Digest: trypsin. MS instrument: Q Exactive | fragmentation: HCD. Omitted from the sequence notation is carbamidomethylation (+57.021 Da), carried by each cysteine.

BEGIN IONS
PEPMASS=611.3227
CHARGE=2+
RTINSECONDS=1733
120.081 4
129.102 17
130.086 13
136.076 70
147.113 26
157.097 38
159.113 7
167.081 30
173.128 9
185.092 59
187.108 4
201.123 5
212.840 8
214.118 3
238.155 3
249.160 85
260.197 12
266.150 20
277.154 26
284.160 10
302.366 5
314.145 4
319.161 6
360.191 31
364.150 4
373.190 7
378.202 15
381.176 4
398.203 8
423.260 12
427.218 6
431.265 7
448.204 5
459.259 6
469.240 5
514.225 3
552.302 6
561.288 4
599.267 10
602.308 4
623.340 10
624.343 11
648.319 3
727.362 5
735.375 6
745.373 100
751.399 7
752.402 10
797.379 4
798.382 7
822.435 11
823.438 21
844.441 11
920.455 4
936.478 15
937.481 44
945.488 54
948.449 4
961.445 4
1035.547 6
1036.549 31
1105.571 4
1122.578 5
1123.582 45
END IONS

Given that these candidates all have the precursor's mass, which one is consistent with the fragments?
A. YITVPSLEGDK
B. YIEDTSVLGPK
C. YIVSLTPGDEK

Answer: A
Matched ions (b and y): 11 for A, 3 for B and 4 for C.

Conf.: 0.99
Peak labels: y1-H2O (129.102), y1-NH3 (130.086), immonium Y (136.076), y1 (147.113), int PS-CO (157.097), int PS-H2O (167.081), int TV-CO (173.128), int PS (185.092), int TV (201.123), a2 (249.160), int VPS-H2O (266.150), b2 (277.154), int VPS (284.160), y3 (319.161), b3-H2O (360.191), y7^2 (373.190), b3 (378.202), int PSLE (427.218), y4 (448.204), b4-H2O (459.259), y5 (561.288), int PSLEGD (599.267), y6 (648.319), y7-H2O (727.362), y7 (745.373), y8 (844.441), y9 (945.488)